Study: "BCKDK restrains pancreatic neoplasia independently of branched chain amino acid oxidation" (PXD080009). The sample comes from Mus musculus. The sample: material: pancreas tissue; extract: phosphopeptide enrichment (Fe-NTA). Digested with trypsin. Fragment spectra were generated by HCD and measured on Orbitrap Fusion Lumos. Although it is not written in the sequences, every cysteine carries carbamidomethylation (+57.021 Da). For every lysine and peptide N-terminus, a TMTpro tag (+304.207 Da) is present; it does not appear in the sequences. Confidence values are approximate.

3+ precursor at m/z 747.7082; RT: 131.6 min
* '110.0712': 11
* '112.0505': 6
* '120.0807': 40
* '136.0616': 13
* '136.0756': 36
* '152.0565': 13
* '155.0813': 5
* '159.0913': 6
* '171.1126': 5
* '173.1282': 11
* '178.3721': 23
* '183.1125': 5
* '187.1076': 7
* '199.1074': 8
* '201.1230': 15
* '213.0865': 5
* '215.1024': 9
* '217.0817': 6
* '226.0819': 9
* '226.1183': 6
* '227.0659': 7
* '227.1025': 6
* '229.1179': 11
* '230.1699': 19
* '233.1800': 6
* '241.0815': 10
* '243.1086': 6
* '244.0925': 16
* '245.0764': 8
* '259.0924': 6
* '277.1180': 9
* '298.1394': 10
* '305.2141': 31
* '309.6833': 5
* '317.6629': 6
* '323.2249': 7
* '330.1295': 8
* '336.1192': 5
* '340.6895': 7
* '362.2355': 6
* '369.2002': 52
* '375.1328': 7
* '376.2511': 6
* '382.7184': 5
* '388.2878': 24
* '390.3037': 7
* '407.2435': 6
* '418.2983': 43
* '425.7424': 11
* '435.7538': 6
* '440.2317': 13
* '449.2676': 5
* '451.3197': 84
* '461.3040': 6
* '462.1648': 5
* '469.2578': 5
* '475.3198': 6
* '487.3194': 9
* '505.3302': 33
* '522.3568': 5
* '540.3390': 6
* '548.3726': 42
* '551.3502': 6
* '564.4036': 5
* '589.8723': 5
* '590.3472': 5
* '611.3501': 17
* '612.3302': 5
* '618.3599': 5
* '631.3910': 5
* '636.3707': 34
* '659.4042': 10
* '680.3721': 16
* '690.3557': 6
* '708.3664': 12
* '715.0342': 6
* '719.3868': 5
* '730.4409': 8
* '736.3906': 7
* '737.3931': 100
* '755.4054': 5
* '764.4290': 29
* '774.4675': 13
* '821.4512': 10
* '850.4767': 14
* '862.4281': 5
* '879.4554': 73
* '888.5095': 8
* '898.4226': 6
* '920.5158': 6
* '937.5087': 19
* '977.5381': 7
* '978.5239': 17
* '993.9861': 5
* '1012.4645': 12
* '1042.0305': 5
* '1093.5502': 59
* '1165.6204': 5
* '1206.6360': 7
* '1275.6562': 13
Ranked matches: {"ISMQDVDLSLGS(ph)CK": "confident, 99%"}
Modifications: phosphorylation on S12 | Formula: C79[13C]14H160N19[15N]4O33PS2 | Calculated mass: 2240.1079 Da | Error: -2.3 ppm | Intensity explained: 57% | Protein's organism: Mus musculus | Order not fixed by the main ion series: S9-S12
Assignments: {"451.3197": "y1", "611.3501": "y2", "418.2983": "b1", "505.3302": "b2", "636.3707": "b3", "764.4290": "b4", "879.4554": "b5", "978.5239": "b6", "1093.5502": "b7", "1206.6360": "b8", "680.3721": "y3-H3PO4", "340.6895": "y3-H3PO4^2", "737.3931": "y4-H3PO4", "369.2002": "y4-H3PO4^2", "850.4767": "y5-H3PO4", "425.7424": "y5-H3PO4^2", "937.5087": "y6-H3PO4", "469.2578": "y6-H3PO4^2", "1165.6204": "y8-H3PO4", "690.3557": "y10-H3PO4^2", "487.3194": "b2-H2O", "618.3599": "b3-H2O", "862.4281": "b5-NH3", "1275.6562": "b9-H2O", "390.3037": "a1", "171.1126": "internal LG", "173.1282": "internal LS-CO", "183.1125": "internal LS-H2O", "187.1076": "internal DV-CO", "201.1230": "internal LS", "215.1024": "internal DV", "229.1179": "internal DL", "244.0925": "internal QD", "330.1295": "internal DVD", "375.1328": "internal MQD", "462.1648": "internal SMQD", "305.2141": "cleaved tag"}